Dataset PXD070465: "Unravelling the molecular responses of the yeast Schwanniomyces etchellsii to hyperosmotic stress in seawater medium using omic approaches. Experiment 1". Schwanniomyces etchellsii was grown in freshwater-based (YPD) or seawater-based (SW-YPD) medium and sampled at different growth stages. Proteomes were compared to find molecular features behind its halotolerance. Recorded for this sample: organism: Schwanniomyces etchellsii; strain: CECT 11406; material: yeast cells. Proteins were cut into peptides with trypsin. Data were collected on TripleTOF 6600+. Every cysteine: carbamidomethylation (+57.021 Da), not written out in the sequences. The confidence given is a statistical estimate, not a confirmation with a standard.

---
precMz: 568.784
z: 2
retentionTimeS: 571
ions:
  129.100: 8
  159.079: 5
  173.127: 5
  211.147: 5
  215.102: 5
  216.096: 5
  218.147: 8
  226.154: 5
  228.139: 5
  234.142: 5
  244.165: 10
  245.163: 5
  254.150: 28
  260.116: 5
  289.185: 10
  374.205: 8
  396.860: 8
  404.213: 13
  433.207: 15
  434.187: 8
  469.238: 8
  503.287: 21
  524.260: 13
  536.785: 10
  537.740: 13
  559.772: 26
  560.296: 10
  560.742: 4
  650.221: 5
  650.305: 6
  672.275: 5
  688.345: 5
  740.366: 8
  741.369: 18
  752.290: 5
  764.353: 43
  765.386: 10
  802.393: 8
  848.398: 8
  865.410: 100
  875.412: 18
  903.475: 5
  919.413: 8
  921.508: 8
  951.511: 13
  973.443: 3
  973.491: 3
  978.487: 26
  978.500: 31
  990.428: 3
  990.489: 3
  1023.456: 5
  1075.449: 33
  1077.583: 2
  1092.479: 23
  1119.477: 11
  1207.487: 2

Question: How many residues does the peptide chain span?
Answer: 11 amino acid residues.

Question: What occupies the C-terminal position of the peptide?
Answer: The residue is lysine (K).

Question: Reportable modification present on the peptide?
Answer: Yes. What should be reported: oxidation on M6.

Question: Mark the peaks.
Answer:
159.079 → b_2
215.102 → internal VD
216.096 → internal TN
218.147 → y_2
244.165 → a_3
254.150 → b_3-H2O
289.185 → y_3
404.213 → y_4
433.207 → y_8++
469.238 → b_5-H2O
503.287 → y_5
524.260 → y_10-H2O++
536.785 → prec-CH4SO++
559.772 → prec-H2O++
650.305 → y_6
764.353 → y_7
848.398 → b_8
865.410 → y_8
919.413 → b_9
973.443 → b_10-NH3
978.487 → y_9

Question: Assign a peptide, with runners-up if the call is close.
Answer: ASLTNM[Oxidation]VDAAK
How sure: 0.99

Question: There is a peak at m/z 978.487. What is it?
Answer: The peak at m/z 978.487 is y_9: the last 9 residues (LTNMVDAAK), charge 1+.

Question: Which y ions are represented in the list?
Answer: y2, y3, y4, y5, y6, y7, y8 and y9.